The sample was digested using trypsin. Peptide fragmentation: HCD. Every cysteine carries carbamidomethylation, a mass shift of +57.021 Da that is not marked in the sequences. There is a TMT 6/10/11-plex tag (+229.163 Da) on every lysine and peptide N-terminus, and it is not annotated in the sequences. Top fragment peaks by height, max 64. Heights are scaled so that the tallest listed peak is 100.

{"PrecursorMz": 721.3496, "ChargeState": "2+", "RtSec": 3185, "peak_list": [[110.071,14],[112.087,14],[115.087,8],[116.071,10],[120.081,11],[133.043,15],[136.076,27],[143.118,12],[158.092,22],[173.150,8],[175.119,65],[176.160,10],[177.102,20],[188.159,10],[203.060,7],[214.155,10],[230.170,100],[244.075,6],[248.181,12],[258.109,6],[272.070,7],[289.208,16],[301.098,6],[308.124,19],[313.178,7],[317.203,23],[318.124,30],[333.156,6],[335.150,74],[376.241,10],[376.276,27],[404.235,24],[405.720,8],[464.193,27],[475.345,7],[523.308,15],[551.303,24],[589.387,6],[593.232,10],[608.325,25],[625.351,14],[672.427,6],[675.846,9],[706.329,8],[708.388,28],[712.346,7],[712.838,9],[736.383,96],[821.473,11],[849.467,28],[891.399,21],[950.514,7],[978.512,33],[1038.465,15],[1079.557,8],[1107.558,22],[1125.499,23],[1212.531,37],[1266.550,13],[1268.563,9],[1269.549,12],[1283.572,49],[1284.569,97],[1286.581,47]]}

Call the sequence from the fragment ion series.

The neutral mass of the precursor (m/z 721.3496, 2+) is 1440.685 Da.

The y series goes from the C-terminus, and its starting value is water plus a proton (19.018):
y1 175.119: +156.101 = R
y2 335.150: +160.031 = C(+57.02)
y3 464.193: +129.043 = E
y4 593.232: +129.039 = E
y? 891.399: +298.167 = an unresolved gap
y? 1038.465: +147.066 = F
y? 1125.499: +87.034 = S
From the last y ion to the intact peptide (MH+): 316.19 = S with the terminal +229.16

b series, read from the N-terminus, beginning at a proton (1.007):
b1 317.203: +316.196 = S with the terminal +229.16
b2 404.235: +87.032 = S
b3 551.303: +147.068 = F
b4 608.325: +57.022 = G
b5 736.383: +128.058 = Q
b6 849.467: +113.084 = L/I
b7 978.512: +129.045 = E
b8 1107.558: +129.046 = E
Remaining mass between the last b ion and MH+ - H2O: 316.12 = possibly C(+57.02) + R (order not shown)

SSFGQIEECR, calculated mass 1440.687 Da, is the peptide that was matched. Caveat: nothing in these steps tells L from I.

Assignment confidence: 0.99
Marked peaks: 112.087 (R-NH3 immonium); 120.081 (F immonium); 133.043 (C(cam) immonium); 158.092 (y1-NH3+); 175.119 (y1+); 230.170 (whole tag); 289.208 (a1+); 317.203 (b1+); 318.124 (y2-NH3+); 333.156 (internal-FGQ); 335.150 (y2+); 376.241 (a2+); 404.235 (b2+); 464.193 (y3+); 523.308 (a3+); 551.303 (b3+); 593.232 (y4+); 608.325 (b4+); 708.388 (a5+); 712.346 (precursor-H2O++); 712.838 (precursor-NH3++); 736.383 (b5+); 821.473 (a6+); 849.467 (b6+); 891.399 (y7+); 950.514 (a7+); 978.512 (b7+); 1038.465 (y8+); 1079.557 (a8+); 1107.558 (b8+); 1125.499 (y9+)